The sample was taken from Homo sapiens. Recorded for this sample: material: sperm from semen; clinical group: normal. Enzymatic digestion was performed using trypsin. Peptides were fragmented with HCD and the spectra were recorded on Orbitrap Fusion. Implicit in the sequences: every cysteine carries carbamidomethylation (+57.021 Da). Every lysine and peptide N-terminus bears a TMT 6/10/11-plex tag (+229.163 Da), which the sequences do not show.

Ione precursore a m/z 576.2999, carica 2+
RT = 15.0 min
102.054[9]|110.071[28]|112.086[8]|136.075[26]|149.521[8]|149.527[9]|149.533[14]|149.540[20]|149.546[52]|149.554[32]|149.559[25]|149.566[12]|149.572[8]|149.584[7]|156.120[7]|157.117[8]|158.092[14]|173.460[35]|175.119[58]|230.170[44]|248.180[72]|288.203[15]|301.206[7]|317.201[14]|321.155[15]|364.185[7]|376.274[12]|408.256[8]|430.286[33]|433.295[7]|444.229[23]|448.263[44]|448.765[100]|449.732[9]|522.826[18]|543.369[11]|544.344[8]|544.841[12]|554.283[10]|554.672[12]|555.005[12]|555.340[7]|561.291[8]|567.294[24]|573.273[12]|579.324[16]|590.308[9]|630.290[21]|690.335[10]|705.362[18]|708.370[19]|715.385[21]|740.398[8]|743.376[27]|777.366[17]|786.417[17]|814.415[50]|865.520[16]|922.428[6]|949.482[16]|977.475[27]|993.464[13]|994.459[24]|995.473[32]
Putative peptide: MAEESISR (very likely, 90%)
Molecular formula: C44[13C]4H83N12[15N]O17S
Precursor error: -0.2 ppm
Bond coverage: 4 of 7
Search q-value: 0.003
Protein: Intron Large complex component GCFC2 (GCFC2, P16383)
Taxon: Homo sapiens
Ions assigned:
175.119  y1
230.170  intact tag
977.475  b7
567.294  precursor-H2O 2+
777.366  b5
949.482  a7
158.092  y1-NH3
690.335  b4
102.054  imm(E)
112.086  imm(R-NH3)
561.291  b3